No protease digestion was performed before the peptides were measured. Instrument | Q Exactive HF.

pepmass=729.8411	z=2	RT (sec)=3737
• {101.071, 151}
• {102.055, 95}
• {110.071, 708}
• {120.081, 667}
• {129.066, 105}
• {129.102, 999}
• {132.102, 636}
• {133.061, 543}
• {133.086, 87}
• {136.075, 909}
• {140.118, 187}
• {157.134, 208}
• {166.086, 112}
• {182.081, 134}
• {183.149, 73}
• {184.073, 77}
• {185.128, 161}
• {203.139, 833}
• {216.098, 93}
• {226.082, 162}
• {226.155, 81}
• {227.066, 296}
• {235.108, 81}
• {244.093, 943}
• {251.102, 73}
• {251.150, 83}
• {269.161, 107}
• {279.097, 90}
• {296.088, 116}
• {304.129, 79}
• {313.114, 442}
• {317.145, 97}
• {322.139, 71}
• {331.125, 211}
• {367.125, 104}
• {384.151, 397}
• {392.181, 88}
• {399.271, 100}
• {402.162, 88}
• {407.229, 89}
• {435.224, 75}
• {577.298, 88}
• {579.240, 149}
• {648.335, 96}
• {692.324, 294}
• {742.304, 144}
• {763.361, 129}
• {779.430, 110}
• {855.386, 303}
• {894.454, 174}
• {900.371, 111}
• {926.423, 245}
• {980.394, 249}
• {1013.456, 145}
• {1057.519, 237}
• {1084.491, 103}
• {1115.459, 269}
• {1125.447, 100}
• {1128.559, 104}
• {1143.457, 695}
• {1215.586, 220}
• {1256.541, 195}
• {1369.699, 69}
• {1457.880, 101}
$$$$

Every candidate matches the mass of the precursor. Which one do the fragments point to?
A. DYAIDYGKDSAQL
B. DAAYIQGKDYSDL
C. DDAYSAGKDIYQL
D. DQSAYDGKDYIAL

It is D, DQSAYDGKDYIAL. The number of matched b and y ions is 3 for A, 1 for B, 2 for C and 13 for D.

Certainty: near certain
Ions assigned: 132.102 -> y1 | 203.139 -> y2 | 779.430 -> y7 | 894.454 -> y8 | 1057.519 -> y9 | 1128.559 -> y10 | 1215.586 -> y11 | 244.093 -> b2 | 331.125 -> b3 | 402.162 -> b4 | 980.394 -> b9 | 1143.457 -> b10 | 1256.541 -> b11 | 185.128 -> y2-H2O | 226.082 -> b2-H2O | 227.066 -> b2-NH3 | 313.114 -> b3-H2O | 384.151 -> b4-H2O | 1125.447 -> b10-H2O | 216.098 -> a2 | 1115.459 -> a10 | 235.108 -> internal AY | 251.102 -> internal YD-CO | 279.097 -> internal YD | 304.129 -> internal SAY-H2O | 322.139 -> internal SAY | 392.181 -> internal DYI | 101.071 -> immonium Q | 136.075 -> immonium Y